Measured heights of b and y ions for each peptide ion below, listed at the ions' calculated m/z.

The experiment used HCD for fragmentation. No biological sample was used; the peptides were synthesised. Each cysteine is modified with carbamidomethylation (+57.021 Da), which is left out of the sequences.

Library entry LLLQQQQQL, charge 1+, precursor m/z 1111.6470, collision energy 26
227.1754 12 = b2
260.1605 12 = y2
340.2595 7 = b3
388.2191 16 = y3
468.3181 26 = b4
516.2776 36 = y4
596.3766 62 = b5
644.3362 50 = y5
724.4352 96 = b6
772.3948 37 = y6
852.4938 100 = b7
885.4789 38 = y7
980.5524 95 = b8
998.5629 4 = y8

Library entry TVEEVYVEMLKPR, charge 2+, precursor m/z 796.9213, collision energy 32
175.1190 22 = y1
201.1234 54 = b2
272.1717 33 = y2
330.1660 24 = b3
400.2667 18 = y3
459.2086 38 = b4
513.3508 11 = y4
518.2864 3 = y8^2+
558.2770 8 = b5
567.8206 6 = y9^2+
632.3419 3 = y10^2+
644.3912 26 = y5
696.8632 11 = y11^2+
721.3403 6 = b6
746.3974 3 = y12^2+
773.4338 42 = y6
872.5023 48 = y7
1035.5656 100 = y8
1134.6340 31 = y9
1263.6765 20 = y10
1392.7191 32 = y11

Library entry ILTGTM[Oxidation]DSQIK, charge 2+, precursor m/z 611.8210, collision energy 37
147.1128 41 = y1
227.1754 100 = b2
260.1969 30 = y2
328.2231 8 = b3
369.1786 8 = y6^2+
388.2554 14 = y3
419.7024 16 = y7^2+
448.2131 4 = y8^2+
475.2875 78 = y4
498.7370 9 = y9^2+
555.2790 1 = y10^2+
590.3144 50 = y5
737.3498 34 = y6
838.3975 20 = y7
895.4189 54 = y8
963.4452 3 = b9
996.4666 79 = y9
1109.5507 11 = y10

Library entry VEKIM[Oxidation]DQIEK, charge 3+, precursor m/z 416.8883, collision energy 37
147.1128 100 = y1
229.1183 14 = b2
259.1526 10 = y4^2+
276.1554 64 = y2
357.2133 1 = b3
389.2395 38 = y3
470.2973 4 = b4
510.7733 17 = y8^2+
517.2980 28 = y4
632.3250 62 = y5
732.3597 4 = b6
779.3604 41 = y6
892.4445 27 = y7